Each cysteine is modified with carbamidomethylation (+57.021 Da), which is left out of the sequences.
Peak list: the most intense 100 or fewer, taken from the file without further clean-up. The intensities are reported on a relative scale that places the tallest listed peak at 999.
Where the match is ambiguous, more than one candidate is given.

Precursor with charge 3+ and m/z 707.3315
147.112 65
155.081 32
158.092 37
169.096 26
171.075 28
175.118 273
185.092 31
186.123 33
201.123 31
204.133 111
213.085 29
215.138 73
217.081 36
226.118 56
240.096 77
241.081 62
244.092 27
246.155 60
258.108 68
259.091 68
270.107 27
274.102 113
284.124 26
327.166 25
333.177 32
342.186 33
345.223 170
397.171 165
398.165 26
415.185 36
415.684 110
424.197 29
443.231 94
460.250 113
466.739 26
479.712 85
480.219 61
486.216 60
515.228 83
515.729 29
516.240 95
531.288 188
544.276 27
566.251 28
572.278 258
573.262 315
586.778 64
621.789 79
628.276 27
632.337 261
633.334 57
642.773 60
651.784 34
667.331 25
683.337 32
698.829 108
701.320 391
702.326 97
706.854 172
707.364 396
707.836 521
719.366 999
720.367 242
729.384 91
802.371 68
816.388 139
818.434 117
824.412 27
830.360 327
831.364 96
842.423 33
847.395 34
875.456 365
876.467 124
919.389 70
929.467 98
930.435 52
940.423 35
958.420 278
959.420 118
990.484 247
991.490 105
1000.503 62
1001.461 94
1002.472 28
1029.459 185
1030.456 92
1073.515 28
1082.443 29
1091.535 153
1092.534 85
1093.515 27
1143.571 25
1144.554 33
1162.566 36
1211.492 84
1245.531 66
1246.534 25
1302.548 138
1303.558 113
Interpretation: RGQTEEEQATDGVSTADVAR (very strong)
Calculated mass: 2118.9778 Da | Bond coverage: 17 of 19 | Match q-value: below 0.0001 | From protein: Transmembrane protein (PTTT1_LOCUS15017, A0A8J9S2N1) | Location: 70-89 | Precursor neutral mass: 2118.973 Da
Assigned peaks:
y7 719.366
b6 701.320
y9 875.456
b7 830.360
b8 958.420
y1 175.118
y6 632.337
b5 572.278
y10 990.484
y7 isotope 720.367
y5 531.288
b9 1029.459
y3 345.223
y11 1091.535
b12 1302.548
y9 isotope 876.467
b8 isotope 959.420
y8 818.434
b12 isotope 1303.558
TDG internal 274.102
y4 460.250
b7²⁺ 415.684
y10 isotope 991.490
b6 isotope 702.326
b7 isotope 831.364
a9 1001.461
b4 443.231
b9 isotope 1030.456
y11 isotope 1092.534
b8²⁺ 479.712
b9²⁺ 515.228
EQ-H2O internal 240.096
EQ internal 258.108
EE internal 259.091
a7 802.371
b11 1245.531
EE-H2O internal 241.081
y2 246.155
b12-H2O²⁺ 642.773
y1-NH3 158.092
TD internal 217.081
y12 1162.566
b8-H2O 940.423
b12²⁺ 651.784
b3 342.186
y12-H2O 1144.554
b9²⁺ isotope 515.729
y11-H2O 1073.515
a9 isotope 1002.472
b11 isotope 1246.534

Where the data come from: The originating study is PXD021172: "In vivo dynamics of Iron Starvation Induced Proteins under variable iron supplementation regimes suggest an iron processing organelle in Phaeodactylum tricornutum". The sample was taken from Phaeodactylum tricornutum. Recorded for this sample: material: cells. Proteolysis was carried out with trypsin. Instrument for these spectra: Q Exactive Plus.